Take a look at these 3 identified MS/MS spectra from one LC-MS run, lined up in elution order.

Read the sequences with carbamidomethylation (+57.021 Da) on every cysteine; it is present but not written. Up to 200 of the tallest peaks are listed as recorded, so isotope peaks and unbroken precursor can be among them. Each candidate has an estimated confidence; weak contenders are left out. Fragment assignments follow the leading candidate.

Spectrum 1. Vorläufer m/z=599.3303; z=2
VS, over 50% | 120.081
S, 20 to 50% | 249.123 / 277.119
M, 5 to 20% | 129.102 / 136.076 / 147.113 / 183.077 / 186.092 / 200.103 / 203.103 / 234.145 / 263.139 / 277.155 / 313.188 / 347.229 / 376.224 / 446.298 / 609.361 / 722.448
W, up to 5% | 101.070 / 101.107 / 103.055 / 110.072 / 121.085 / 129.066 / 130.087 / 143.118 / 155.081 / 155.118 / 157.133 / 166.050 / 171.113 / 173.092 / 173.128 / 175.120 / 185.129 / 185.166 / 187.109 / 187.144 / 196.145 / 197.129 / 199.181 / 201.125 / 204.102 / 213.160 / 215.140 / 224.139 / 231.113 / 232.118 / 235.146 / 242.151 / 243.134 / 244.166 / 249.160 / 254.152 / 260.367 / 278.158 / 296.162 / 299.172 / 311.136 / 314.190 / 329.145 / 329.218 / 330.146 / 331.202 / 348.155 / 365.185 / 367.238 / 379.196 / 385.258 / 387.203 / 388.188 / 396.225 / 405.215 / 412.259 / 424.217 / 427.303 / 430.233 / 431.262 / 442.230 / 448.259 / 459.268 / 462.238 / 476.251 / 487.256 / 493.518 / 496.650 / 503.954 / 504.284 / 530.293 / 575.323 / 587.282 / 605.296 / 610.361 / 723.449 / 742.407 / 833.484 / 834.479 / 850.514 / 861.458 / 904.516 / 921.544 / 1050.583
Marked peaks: 147.113 = y1 +K | 234.145 = y2 +S | 347.229 = y3 +L | 446.298 = y4 +V | 609.361 = y5 +Y | 722.448 = y6 +I | 921.544 = y8 +AQ | 1050.583 = y9 +E | 277.119 = b2 +FE | 348.155 = b3 +A | 129.102 = y1-H2O | 130.087 = y1-NH3 | 329.218 = y3-H2O | 833.484 = y7-NH3 | 904.516 = y8-NH3 | 249.123 = a2 | 173.128 = internal LS-CO | 185.166 = internal VL-CO | 200.103 = internal AQ | 201.125 = internal LS | 213.160 = internal VL | 235.146 = internal YV-CO | 242.151 = internal QI | 249.160 = internal IY-CO | 263.139 = internal YV | 277.155 = internal IY | 311.136 = internal EAQ-H2O | 313.188 = internal AQI | 329.145 = internal EAQ | 376.224 = internal IYV | 405.215 = internal QIY | 442.230 = internal EAQI | 476.251 = internal AQIY | 504.284 = internal QIYV | 101.070 = Q immonium | 101.107 = K immonium | 120.081 = F immonium | 136.076 = Y immonium | 121.085 = F immonium M+1 | 278.158 = internal IY M+1 | 314.190 = internal AQI M+1 | 330.146 = internal EAQ M+1 | 610.361 = y5 M+1 | 723.449 = y6 M+1
Proposed sequence: FEAQIYVLSK
Assignment confidence: very strong, 99%
Formula: C57H88N12O16
Calculated mass: 1196.6441 Da
Precursor mass error: +1.6 ppm
Share of listed intensity explained: 80%
Backbone bonds with an ion: 9 of 9

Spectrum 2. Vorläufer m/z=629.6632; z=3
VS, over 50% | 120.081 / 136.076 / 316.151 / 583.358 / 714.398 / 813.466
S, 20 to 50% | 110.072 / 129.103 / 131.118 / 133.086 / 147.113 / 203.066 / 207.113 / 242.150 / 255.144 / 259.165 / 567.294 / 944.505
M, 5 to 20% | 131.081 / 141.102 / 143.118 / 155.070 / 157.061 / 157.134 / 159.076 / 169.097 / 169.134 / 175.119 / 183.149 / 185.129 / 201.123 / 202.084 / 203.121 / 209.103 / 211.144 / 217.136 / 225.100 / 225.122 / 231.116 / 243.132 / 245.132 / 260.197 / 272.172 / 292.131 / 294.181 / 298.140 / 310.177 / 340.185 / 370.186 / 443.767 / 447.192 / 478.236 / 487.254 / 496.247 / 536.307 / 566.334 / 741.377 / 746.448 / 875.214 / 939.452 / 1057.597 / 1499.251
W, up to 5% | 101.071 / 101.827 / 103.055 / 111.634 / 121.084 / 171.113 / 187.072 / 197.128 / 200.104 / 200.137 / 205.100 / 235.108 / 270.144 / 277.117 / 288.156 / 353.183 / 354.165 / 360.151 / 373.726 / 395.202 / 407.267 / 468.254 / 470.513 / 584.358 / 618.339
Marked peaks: 147.113 = y1 +K | 260.197 = y2 +I | 407.267 = y3 +F | 536.307 = y4 +E | 746.448 = y6 +PI | 373.726 = y6^2 | 159.076 = b2 +SA | 496.247 = b5 +ISH | 567.294 = b6 +A | 129.103 = y1-H2O | 478.236 = b5-H2O | 131.081 = a2 | 468.254 = a5 | 110.072 = H immonium | 120.081 = F immonium | 121.084 = F immonium M+1
Proposed sequence: SAISHAITMNDPIEFIK
Assignment confidence: very strong, 99%
Formula: C84H135N21O26S
Calculated mass: 1885.9608 Da
Precursor mass error: +3.7 ppm
Share of listed intensity explained: 21%
Backbone bonds with an ion: 8 of 16
Likely interfering peptide: SDLMVMPTLPR, 2+, precursor 630.33. Ions: 175.119 = y1 | 203.066 = b2 | 272.172 = y2 | 316.151 = b3 | 447.192 = b4 | 583.358 = y5 | 714.398 = y6 | 813.466 = y7 | 944.505 = y8

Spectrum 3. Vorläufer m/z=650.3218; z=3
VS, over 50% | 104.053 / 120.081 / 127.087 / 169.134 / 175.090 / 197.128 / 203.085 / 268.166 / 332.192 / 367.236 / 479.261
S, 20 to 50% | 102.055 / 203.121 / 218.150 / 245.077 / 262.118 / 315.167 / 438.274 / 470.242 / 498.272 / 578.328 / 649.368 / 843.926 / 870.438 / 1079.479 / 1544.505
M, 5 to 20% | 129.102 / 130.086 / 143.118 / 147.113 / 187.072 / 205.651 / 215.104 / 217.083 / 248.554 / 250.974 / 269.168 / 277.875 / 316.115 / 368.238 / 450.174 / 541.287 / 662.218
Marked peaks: 147.113 = y1 +K | 218.150 = y2 +A | 332.192 = y3 +N | 479.261 = y4 +F | 578.328 = y5 +V | 203.085 = b2 +AM | 470.242 = b5 +APV | 541.287 = b6 +A | 129.102 = y1-H2O | 130.086 = y1-NH3 | 315.167 = y3-NH3 | 175.090 = a2 | 169.134 = internal PV-CO | 187.072 = internal AD | 197.128 = internal PV | 215.104 = internal VD | 217.083 = internal DE-CO | 245.077 = internal DE | 262.118 = internal FN | 268.166 = internal APV | 316.115 = internal DEA | 367.236 = internal PVAV | 498.272 = internal PVAVM | 102.055 = E immonium | 104.053 = M immonium | 120.081 = F immonium | 269.168 = internal APV M+1 | 368.238 = internal PVAV M+1
Proposed sequence: AMAPVAVMVDEADAVFNAK
Assignment confidence: strong, 90%
Formula: C85H137N21O27S2
Calculated mass: 1947.9434 Da
Precursor mass error: +0.1 ppm
Share of listed intensity explained: 74%
Backbone bonds with an ion: 8 of 18

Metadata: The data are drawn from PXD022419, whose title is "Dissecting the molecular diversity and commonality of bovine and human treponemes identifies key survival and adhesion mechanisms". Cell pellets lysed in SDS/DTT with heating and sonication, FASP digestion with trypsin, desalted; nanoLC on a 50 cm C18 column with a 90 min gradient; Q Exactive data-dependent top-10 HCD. The sample: material: cell pellet. Digested with trypsin. The measurements were made on Q Exactive.